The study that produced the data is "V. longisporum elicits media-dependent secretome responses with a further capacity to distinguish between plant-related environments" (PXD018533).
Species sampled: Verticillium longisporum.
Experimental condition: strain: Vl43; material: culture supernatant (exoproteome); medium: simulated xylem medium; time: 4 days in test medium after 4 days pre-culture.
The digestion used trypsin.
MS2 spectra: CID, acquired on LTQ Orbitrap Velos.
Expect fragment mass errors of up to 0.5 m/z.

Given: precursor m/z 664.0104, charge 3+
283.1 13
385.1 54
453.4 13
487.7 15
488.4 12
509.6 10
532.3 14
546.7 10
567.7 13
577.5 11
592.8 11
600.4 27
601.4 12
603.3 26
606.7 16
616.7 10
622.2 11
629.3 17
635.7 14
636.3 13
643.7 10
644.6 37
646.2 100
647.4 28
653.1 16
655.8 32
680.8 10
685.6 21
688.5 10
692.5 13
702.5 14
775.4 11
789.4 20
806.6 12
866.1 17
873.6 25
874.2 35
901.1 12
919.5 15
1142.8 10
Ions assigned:
644.6,b11^2
874.2,b7
603.3,y5
789.4,y7
866.1,b15^2
487.7,b8^2
635.7,b11-18^2
702.5,y6
692.5,y12-18^2
509.6,y9^2
Sequence: DDKDDWVVVESVPFVLK, very likely
Calculated mass: 1989.0095 Da; Share of listed intensity explained: 26%; Cleavages seen: 6 of 16; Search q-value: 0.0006; Protein: Peptidase S8/S53 domain-containing protein (BN1708_008993, A0A0G4MWX0); Location: 898-914; Organism: Verticillium longisporum; Neutral mass: 1989.009 Da